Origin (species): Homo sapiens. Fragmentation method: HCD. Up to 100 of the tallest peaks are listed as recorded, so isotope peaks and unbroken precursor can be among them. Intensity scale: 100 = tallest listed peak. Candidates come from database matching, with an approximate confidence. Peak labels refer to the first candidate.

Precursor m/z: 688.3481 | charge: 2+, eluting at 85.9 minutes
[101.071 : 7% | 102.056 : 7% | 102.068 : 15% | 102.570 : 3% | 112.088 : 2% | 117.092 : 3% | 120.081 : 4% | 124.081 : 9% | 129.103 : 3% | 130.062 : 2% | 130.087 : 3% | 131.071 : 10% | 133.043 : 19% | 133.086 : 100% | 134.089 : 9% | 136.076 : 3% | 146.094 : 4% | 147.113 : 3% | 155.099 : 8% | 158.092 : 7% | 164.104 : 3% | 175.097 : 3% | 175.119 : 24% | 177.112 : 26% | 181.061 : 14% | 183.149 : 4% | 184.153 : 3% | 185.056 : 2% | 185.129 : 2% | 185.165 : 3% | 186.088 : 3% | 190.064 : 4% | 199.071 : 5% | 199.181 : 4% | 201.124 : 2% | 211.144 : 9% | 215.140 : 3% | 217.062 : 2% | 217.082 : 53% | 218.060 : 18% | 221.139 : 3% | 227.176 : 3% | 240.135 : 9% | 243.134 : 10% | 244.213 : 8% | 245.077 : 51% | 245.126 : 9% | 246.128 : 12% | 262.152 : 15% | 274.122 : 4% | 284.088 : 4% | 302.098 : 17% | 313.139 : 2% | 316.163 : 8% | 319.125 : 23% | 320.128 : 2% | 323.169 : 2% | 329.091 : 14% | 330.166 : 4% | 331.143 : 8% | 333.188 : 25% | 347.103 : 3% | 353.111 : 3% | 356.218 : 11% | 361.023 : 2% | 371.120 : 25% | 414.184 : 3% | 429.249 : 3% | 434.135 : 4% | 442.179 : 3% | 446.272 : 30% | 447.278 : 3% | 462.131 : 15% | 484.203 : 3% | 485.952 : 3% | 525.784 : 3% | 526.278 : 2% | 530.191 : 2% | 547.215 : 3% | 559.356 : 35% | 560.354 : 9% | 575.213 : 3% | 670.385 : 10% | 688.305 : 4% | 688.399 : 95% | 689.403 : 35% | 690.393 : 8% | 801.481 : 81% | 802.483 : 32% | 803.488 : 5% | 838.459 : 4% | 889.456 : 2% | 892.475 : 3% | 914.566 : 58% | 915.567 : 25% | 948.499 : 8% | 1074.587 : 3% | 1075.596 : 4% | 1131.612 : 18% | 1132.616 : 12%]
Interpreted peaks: {"175.119": "y1 +R", "262.152": "y2 +S", "333.188": "y3 +A", "446.272": "y4 +L", "559.356": "y5 +I", "801.481": "y7 +IE", "914.566": "y8 +L", "1131.612": "y10 +GC[Carbamidomethyl]", "245.077": "b2 +DE", "302.098": "b3 +G", "462.131": "b4 +C[Carbamidomethyl]", "575.213": "b5 +L", "158.092": "y1-NH3", "245.126": "y2-NH3", "316.163": "y3-NH3", "429.249": "y4-NH3", "670.385": "y6-H2O", "284.088": "b3-H2O", "217.082": "a2", "434.135": "a4", "547.215": "a5", "185.129": "int(LA)", "190.064": "int(GC[Carbamidomethyl]-CO)", "199.181": "int(LI-CO)", "215.140": "int(IE-CO)", "218.060": "int(GC[Carbamidomethyl])", "227.176": "int(LI)", "243.134": "int(IE)", "246.128": "int(C[Carbamidomethyl]L-CO)", "274.122": "int(C[Carbamidomethyl]L)", "329.091": "int(EGC[Carbamidomethyl]-H2O)", "331.143": "int(GC[Carbamidomethyl]L)", "347.103": "int(EGC[Carbamidomethyl])", "356.218": "int(LIE)", "102.056": "imm. E", "112.088": "imm. R-NH3", "133.043": "imm. C(cam)", "447.278": "y4 13C", "802.483": "y7 13C", "803.488": "y7 13C2", "915.567": "y8 13C", "1132.616": "y10 13C"}
Best hit: DEGC[Carbamidomethyl]LIEILASR, 99%
Mods: carbamidomethylation on C4; Calculated monoisotopic mass: 1374.6813 Da; Mass error: +0.2 ppm; Matched intensity: 56%; Cleavages seen: 9 of 11; Protein match: Annexin A4 (ANXA4, P09525); Position in protein: 105-116; Neutral mass: 1374.682 Da